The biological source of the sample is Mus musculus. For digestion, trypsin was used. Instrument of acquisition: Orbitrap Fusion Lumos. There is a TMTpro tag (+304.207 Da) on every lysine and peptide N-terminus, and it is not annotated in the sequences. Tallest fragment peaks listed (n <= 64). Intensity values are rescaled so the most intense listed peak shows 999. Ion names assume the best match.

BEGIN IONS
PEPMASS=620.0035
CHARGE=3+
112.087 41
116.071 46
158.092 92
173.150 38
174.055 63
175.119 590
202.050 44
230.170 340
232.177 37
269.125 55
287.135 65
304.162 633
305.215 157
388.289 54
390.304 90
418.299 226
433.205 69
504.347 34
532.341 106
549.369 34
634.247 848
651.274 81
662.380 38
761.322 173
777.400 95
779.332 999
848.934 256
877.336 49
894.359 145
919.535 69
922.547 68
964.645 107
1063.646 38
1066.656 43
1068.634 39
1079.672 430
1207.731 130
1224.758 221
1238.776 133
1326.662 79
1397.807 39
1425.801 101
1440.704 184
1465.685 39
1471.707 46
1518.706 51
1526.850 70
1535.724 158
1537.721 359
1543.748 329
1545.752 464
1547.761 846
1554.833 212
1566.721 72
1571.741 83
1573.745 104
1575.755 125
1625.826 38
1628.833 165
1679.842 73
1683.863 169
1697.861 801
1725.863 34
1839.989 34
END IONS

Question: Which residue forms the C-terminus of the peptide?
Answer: Arginine, R.

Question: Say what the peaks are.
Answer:
175.119  y1 +R
304.162  y2 +E
433.205  y3 +E
651.274  y4 +W[Dioxidation]
779.332  y5 +Q
894.359  y6 +D
1326.662  y7 +K
1440.704  y8 +N
418.299  b1 +L
532.341  b2 +N
964.645  b3 +K
1079.672  b4 +D
1207.731  b5 +Q
1425.801  b6 +W[Dioxidation]
1554.833  b7 +E
158.092  y1-17
287.135  y2-17
634.247  y4-17
761.322  y5-18
877.336  y6-17
390.304  a1
504.347  a2
1397.807  a6
1526.850  a7
662.380  internal-NKD
112.087  imm(R-17)
305.215  cleaved tag

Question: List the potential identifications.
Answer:
  LNKDQW[Dioxidation]EER (90%)